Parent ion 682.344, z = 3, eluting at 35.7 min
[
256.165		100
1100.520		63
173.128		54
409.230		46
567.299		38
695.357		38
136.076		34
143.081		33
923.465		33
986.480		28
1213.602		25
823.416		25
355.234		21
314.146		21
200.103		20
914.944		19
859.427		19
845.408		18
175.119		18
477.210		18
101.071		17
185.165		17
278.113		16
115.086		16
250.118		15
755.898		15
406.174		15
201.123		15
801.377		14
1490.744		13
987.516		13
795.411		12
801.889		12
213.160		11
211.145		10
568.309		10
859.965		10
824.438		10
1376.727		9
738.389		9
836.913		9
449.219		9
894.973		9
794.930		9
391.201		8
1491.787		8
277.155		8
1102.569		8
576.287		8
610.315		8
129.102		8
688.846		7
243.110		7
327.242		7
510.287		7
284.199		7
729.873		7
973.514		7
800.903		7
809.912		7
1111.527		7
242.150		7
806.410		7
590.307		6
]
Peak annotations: 175.12 (y1 +R), 409.23 (y3 +PH), 567.30 (y5 +GT), 695.36 (y6 +Q), 823.42 (y7 +Q), 986.48 (y8 +Y), 1100.52 (y9 +N), 1213.60 (y10 +I), 845.41 (y14 2+), 143.08 (b2 +AA), 256.17 (b3 +L), 355.23 (b4 +V), 801.38 (y13-NH3 2+), 115.09 (a2), 185.17 (internal LV-CO), 200.10 (internal AQ), 213.16 (internal LV), 243.11 (internal QN), 250.12 (internal NY-CO), 277.16 (internal YI), 278.11 (internal NY), 284.20 (internal ALV), 314.15 (internal AQN), 406.17 (internal QNY), 477.21 (internal AQNY), 101.07 (immonium Q), 136.08 (immonium Y)
Top candidate: AALVAQNYINYQQGTPHR with an M+1 precursor, probability 60%; AALVAQN[+0.9840]YINYQQGTPHR, probability 20%; AALVAQ[+0.9840]NYINYQQGTPHR, probability 10%
Protein: Latexin (LXN, Q9BS40); Position in protein: 13-30

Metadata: Source species: Homo sapiens. Protein digestion was performed with trypsin. Fragmentation = HCD.